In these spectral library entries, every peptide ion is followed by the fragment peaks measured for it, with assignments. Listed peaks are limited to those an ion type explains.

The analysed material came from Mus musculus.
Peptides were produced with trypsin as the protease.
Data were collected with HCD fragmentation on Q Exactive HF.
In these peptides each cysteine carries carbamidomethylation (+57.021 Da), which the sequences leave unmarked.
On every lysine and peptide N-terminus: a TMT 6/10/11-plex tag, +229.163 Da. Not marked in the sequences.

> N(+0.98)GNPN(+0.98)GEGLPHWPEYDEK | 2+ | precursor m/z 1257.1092
1009.505(100) <y6>
728.342(93) <b5>
345.197(75) <b1>
505.319(42) <y2>
1084.511(32) <b9>
1430.699(32) <y9 isotope>
1429.696(30) <y9>
1195.584(29) <y7>
230.170(29) <tag ion>
516.262(27) <b3>
1786.870(24) <y13 isotope>
1785.867(19) <y13>
376.276(18) <y1>
1318.625(17) <b11>
1248.600(15) <precursor-NH3++>
1056.517(15) <a9>
783.409(14) <y4>
971.428(11) <b8>
914.405(10) <b7>
620.346(9) <y3>
1505.705(9) <b12 isotope>
1504.703(9) <b12>
1476.708(7) <a12>
488.267(7) <a3>
893.938(7) <y13++ isotope>
235.119(7) <internal PH>
613.315(6) <b4>
999.978(6) <y15++ isotope>
2170.017(6) <y17 isotope>
1248.101(5) <precursor-H2O++>
1600.806(5) <y11 isotope>
1332.646(4) <y8>
999.477(4) <y15++>
893.436(4) <y13++>
1066.502(4) <b9-H2O>
402.219(4) <b2>
785.358(4) <b6>
1599.802(4) <y11>
1290.632(4) <a11>
991.494(3) <y6-H2O>
487.308(3) <y2-H2O>
715.852(3) <y9++ isotope>
710.331(3) <b5-H2O>
715.352(3) <y9++>
1178.565(3) <y7-NH3>
2169.014(3) <y17>
421.199(3) <internal PHW>
Confidence: almost certain